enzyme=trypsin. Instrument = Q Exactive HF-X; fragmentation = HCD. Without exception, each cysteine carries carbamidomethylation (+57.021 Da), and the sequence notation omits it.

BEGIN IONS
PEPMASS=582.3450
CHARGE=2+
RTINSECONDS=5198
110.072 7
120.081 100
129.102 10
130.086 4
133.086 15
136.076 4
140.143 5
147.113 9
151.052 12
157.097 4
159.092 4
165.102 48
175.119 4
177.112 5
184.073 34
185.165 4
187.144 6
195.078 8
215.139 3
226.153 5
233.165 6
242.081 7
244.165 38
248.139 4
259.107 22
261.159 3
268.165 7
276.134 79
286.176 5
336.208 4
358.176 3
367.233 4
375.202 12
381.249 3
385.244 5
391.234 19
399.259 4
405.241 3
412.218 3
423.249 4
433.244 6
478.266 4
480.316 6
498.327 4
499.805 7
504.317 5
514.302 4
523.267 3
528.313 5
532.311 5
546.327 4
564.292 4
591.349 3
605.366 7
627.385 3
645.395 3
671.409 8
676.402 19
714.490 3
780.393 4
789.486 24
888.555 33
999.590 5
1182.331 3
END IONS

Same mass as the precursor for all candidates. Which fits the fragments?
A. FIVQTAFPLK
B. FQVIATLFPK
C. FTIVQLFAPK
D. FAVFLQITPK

Candidate B, FQVIATLFPK. How many b and y ions does each candidate match? 4 for A, 10 for B, 2 for C and 2 for D.

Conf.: high
Ions assigned:
120.081  immonium F
129.102  y1-H2O
130.086  y1-NH3
147.113  y1
187.144  internal-TL-CO
215.139  internal-TL
226.153  y2-H2O
233.165  internal-LF-CO
244.165  y2
248.139  a2
259.107  b2-NH3
261.159  internal-LF
268.165  internal-IAT-H2O
276.134  b2
286.176  internal-IAT
358.176  b3-NH3
375.202  b3
385.244  internal-VIAT
391.234  y3
399.259  internal-IATL
433.244  internal-ATLF
499.805  y9-H2O^2
504.317  y4
605.366  y5
676.402  y6
789.486  y7
888.555  y8
999.590  y9-NH3